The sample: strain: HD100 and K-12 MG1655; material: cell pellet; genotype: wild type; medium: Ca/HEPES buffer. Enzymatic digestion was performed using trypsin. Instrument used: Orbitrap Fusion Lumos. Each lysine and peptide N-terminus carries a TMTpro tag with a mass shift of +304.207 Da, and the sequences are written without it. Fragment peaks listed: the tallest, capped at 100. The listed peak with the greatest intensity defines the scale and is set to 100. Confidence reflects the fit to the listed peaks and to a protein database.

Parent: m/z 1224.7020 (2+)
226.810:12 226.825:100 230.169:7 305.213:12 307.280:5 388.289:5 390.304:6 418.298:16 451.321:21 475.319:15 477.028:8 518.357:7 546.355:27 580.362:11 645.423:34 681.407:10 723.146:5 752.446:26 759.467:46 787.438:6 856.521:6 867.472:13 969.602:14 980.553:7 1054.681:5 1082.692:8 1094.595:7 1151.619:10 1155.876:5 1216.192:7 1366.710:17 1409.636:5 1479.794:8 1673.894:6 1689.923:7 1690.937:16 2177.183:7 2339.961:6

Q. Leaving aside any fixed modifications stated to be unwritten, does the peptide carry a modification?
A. No, none to report.

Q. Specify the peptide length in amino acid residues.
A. Residues: 18.

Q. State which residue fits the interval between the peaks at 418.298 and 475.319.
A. Measured gap 57.021 versus residue mass 57.021: a match to glycine (G).

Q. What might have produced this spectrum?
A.
  IGAVNPILSQGNIDATEK (99%)

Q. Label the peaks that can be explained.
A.
451.32 y1
580.36 y2
681.41 y3
752.45 y4
867.47 y5
980.55 y6
1094.60 y7
1151.62 y8
1366.71 y10
1479.79 y11
1689.92 y13
418.30 b1
475.32 b2
546.36 b3
645.42 b4
759.47 b5
856.52 b6
969.60 b7
1082.69 b8
390.30 a1
518.36 a3
1216.19 prec-NH3²⁺
305.21 cleaved tag

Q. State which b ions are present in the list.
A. b1, b2, b3, b4, b5, b6, b7 and b8.

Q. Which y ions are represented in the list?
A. y1, y2, y3, y4, y5, y6, y7, y8, y10, y11 and y13.

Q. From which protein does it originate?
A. Flagellar hook protein FlgE (flgE, Q6MHY9), residues 66 to 83.

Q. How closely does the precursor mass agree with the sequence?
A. The calculated m/z equals 1224.7013; accordingly, the error equals +0.6 ppm.